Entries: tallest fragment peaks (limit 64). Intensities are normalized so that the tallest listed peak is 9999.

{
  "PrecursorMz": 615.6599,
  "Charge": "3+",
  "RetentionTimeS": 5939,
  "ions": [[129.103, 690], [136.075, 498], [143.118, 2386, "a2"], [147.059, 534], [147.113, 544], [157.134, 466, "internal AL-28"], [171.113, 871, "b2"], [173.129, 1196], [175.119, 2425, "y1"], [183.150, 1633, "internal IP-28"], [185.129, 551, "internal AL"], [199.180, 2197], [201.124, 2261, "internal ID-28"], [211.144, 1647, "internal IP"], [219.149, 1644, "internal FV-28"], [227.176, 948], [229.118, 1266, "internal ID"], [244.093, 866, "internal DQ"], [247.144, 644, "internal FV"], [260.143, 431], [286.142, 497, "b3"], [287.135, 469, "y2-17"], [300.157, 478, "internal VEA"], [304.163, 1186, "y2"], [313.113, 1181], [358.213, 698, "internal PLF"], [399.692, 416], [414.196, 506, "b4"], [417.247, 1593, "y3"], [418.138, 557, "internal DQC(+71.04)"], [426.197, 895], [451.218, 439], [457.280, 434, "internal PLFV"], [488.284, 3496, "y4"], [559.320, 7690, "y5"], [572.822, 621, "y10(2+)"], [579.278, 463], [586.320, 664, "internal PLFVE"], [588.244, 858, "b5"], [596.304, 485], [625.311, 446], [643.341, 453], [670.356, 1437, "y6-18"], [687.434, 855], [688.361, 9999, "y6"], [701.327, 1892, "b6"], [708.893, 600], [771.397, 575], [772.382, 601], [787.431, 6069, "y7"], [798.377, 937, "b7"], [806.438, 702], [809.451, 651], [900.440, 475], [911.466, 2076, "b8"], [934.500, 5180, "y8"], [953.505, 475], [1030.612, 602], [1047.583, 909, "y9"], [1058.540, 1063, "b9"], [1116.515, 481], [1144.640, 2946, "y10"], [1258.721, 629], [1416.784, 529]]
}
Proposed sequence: GIDQC(+71.04)IPLFVEAALER, 90%
Molecular formula: C82H133N21O25S; Calculated mass: 1843.9502 Da; Error: +4.1 ppm; Explained intensity: 78%; Bonds covered: 14 of 15; Precursor neutral mass: 1843.958 Da

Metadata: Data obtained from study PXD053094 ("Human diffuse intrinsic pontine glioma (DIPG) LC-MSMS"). Origin (species): Homo sapiens. Sample conditions: material: anti-Flag immunoprecipitate from whole-cell lysate; extract: Flag affinity pull-down, SDS-PAGE gel bands. The proteins were cleaved with trypsin. Spectra from Q Exactive HF, fragmentation method HCD.